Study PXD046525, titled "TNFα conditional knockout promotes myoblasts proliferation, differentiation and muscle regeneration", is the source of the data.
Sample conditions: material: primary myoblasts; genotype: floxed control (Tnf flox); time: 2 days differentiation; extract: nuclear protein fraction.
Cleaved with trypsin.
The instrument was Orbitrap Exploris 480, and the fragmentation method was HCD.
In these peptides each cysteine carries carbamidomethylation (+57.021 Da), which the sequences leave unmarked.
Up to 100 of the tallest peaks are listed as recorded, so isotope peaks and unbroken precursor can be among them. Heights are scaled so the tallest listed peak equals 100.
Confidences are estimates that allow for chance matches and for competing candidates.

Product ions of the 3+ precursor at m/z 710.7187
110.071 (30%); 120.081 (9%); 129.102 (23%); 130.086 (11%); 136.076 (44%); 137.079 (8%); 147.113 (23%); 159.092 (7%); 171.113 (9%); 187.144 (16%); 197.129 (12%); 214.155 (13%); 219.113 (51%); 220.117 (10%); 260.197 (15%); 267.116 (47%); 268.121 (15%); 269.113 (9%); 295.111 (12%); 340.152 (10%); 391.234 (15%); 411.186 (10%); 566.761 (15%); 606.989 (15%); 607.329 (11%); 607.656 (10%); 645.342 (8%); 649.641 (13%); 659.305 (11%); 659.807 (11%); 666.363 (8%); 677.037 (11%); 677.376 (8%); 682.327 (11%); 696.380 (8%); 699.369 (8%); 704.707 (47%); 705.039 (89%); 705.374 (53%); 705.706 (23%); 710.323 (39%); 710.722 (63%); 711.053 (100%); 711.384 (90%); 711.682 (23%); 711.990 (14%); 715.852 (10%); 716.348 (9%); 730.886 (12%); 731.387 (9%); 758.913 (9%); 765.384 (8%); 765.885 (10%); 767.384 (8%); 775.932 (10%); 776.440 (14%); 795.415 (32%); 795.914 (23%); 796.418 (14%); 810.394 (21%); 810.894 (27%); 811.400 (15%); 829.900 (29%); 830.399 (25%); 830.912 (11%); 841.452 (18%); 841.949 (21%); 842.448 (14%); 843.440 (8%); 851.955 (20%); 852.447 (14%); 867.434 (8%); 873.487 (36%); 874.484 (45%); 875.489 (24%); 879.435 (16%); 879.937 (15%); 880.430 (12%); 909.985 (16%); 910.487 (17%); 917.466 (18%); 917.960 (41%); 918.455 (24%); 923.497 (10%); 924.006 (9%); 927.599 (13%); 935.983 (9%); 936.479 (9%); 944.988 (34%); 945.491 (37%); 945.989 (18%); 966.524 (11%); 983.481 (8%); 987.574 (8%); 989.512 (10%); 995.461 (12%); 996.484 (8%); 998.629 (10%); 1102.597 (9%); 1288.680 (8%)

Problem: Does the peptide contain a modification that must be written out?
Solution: No modification to report.

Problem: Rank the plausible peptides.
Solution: {"TPLHMAASEGHANIVEVLLK": "99%"}

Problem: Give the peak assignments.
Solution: 147.113 y1, 260.197 y2, 187.144 y3²⁺, 927.599 y8, 998.629 y9, 775.932 y15²⁺, 841.452 y16²⁺, 909.985 y17²⁺, 606.989 y17³⁺, 966.524 y18²⁺, 677.037 y19³⁺, 995.461 b10, 566.761 b11²⁺, 659.305 b13²⁺, 715.852 b14²⁺, 765.384 b15²⁺, 829.900 b16²⁺, 879.435 b17²⁺, 935.983 b18²⁺, 129.102 y1-H2O, 130.086 y1-NH3, 696.380 y13-NH3²⁺, 171.113 a2, 704.707 p-H2O³⁺, 705.039 p-NH3³⁺, 710.722 p³⁺, 110.071 H immonium, 607.329 y17³⁺ iso1, 659.807 b13²⁺ iso1, 677.376 y19³⁺ iso1, 705.374 p-NH3³⁺ iso1, 705.706 p-NH3³⁺ iso2, 711.053 p³⁺ iso1, 711.384 p³⁺ iso2, 716.348 b14²⁺ iso1, 765.885 b15²⁺ iso1, 776.440 y15²⁺ iso1, 830.399 b16²⁺ iso1, 841.949 y16²⁺ iso1, 842.448 y16²⁺ iso2, 879.937 b17²⁺ iso1, 910.487 y17²⁺ iso1, 936.479 b18²⁺ iso1